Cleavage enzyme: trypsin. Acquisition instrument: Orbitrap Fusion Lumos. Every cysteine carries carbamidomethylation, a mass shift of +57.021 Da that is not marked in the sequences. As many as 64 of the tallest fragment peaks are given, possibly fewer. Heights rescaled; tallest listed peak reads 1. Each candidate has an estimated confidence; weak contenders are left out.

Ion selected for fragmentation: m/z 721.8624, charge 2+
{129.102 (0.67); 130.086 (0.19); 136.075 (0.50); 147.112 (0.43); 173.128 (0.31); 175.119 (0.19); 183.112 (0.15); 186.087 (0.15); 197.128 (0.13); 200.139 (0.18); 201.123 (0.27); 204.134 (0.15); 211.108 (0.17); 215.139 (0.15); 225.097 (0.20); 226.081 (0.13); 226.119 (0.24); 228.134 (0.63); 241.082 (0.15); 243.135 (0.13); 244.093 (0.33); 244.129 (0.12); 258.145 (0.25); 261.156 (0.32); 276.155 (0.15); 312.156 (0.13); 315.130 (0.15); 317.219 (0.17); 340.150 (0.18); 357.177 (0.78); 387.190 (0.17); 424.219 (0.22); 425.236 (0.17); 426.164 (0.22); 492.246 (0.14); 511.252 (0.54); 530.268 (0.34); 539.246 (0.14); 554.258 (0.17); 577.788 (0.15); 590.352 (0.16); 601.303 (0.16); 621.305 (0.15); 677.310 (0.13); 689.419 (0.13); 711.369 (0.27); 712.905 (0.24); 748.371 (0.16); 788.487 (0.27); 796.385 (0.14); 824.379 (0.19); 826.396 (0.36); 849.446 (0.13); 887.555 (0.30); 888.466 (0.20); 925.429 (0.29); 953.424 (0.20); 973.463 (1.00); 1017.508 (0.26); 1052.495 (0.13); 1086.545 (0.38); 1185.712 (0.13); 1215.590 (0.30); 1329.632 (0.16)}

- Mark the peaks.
  147.112 -> y1 +K, 261.156 -> y2 +N, 424.219 -> y3 +Y, 511.252 -> y4 +S, 711.369 -> y6 +SI, 826.396 -> y7 +D, 973.463 -> y8 +F, 1086.545 -> y9 +I, 1215.590 -> y10 +E, 1329.632 -> y11 +N, 228.134 -> b2 +IN, 357.177 -> b3 +E, 129.102 -> y1-H2O, 130.086 -> y1-NH3, 244.129 -> y2-NH3, 211.108 -> b2-NH3, 340.150 -> b3-NH3, 200.139 -> a2, 173.128 -> internal-SI-CO, 183.112 -> internal-SI-H2O, 201.123 -> internal-SI, 215.139 -> internal-EI-CO, 226.081 -> internal-NE-H2O, 243.135 -> internal-EI, 244.093 -> internal-NE, 136.075 -> Imm-Y

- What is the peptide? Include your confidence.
  INEIFDSISYNK (confident)

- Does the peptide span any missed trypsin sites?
  It has none.

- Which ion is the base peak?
  m/z 973.463, ion y8, the last 8 residues (FDSISYNK), charge 1+.